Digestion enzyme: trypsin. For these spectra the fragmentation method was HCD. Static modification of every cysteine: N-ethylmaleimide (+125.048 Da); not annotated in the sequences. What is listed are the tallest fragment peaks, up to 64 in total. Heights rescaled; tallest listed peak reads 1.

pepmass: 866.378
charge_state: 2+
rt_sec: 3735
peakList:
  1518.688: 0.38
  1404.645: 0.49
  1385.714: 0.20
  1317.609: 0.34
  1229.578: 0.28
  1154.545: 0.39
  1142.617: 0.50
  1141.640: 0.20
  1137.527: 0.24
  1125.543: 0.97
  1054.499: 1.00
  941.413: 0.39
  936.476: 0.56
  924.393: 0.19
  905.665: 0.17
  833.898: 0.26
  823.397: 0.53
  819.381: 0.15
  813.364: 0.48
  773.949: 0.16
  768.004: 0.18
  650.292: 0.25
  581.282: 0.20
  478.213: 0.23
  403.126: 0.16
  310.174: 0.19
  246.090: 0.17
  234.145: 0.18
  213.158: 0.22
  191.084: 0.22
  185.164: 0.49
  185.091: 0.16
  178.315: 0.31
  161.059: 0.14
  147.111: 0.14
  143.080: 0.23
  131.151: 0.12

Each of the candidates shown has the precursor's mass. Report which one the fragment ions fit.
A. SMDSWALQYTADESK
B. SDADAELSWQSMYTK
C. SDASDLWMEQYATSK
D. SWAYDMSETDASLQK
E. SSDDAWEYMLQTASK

Answer: A (SMDSWALQYTADESK). The counts of b and y ions that match are 8 for A, 1 for B, 2 for C, 1 for D and 2 for E.

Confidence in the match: secure
Annotated peaks: 147.11 (y(1)); 234.15 (y(2)); 478.21 (y(4)); 650.29 (y(6)); 813.36 (y(7)); 941.41 (y(8)); 1054.50 (y(9)); 1125.54 (y(10)); 924.39 (y(8)-NH3); 403.13 (b(4)-H2O); 191.08 (a(2))